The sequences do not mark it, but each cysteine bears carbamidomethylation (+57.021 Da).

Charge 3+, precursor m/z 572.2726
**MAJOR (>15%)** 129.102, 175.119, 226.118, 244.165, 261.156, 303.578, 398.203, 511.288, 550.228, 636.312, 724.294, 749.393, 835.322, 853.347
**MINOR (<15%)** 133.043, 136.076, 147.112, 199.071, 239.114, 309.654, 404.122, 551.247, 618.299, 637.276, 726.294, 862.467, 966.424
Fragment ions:
129.102  y1-18
133.043  imm C(cam)
147.112  y1
226.118  PQ internal
239.114  b2
261.156  y2
309.654  b6-18^2
398.203  PQTA internal
404.122  CEN internal
511.288  PQTAL internal
550.228  y4
618.299  b6-18
636.312  b6
724.294  y6
749.393  b7
835.322  y7-18
853.347  y7
862.467  b8
966.424  y8
First choice: THPQTALLESSCENK
Conf.: firm, 99%
Alternative assignments: n/a
Modifications: only the fixed ones
Calculated mass: 1713.7992 Da
Error: -1.9 ppm
Backbone bonds with an ion: 8 of 14
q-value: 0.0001
Protein match: Matrilin-2 (MATN2, O00339)
Residues: 40-54
Precursor neutral mass: 1713.796 Da
Residues the ladder does not order: T1-H2, P3-A6, C12-E13

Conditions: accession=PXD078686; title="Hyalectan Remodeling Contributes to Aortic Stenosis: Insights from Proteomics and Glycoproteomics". Species sampled: Homo sapiens. The sample: material: aortic valve leaflet; extract: 4 M guanidine hydrochloride extract (core matrisome), deglycosylated. The proteins had been digested by trypsin. MS instrument: Q Exactive HF | fragmentation: HCD.